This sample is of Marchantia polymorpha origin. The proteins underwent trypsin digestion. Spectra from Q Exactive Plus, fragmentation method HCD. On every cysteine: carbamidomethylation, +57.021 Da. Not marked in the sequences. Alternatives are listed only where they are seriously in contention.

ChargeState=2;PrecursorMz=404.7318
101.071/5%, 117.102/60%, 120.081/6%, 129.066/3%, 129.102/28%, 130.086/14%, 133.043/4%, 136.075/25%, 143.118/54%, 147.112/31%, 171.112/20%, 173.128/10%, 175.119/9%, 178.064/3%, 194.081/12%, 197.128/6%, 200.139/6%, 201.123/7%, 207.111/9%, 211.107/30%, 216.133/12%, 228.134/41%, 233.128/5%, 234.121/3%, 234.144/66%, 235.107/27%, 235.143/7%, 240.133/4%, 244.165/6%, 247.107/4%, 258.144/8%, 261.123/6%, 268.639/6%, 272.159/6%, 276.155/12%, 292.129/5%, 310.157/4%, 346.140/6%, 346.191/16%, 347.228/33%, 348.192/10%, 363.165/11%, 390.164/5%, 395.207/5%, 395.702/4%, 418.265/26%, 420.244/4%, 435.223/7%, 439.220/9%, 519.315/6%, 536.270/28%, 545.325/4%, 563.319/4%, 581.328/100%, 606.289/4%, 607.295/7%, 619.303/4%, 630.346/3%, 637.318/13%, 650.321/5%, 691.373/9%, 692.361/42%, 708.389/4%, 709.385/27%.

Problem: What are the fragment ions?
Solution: 101.071 Imm-Q, 129.102 y1-H2O, 130.086 y1-NH3, 136.075 Imm-Y, 147.112 y1, 200.139 a2, 201.123 y4-NH3^2, 207.111 internal YA-CO, 211.107 b2-NH3, 216.133 y2-H2O, 228.134 b2, 234.144 y2, 235.107 internal YA, 272.159 internal ALS, 292.129 internal QY, 346.191 y6-H2O^2, 347.228 y3, 348.192 internal YAL, 363.165 internal QYA, 418.265 y4, 435.223 internal YALS, 563.319 y5-H2O, 581.328 y5, 691.373 y6-H2O, 692.361 y6-NH3, 709.385 y6

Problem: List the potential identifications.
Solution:
1. VQYALSK - 99%

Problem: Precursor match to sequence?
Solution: Calculation gives m/z 404.7318, hence an error of 0.0 ppm.

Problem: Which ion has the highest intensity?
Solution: Assignment for m/z 581.328: y5, i.e. the last 5 residues (YALSK), charge 1+.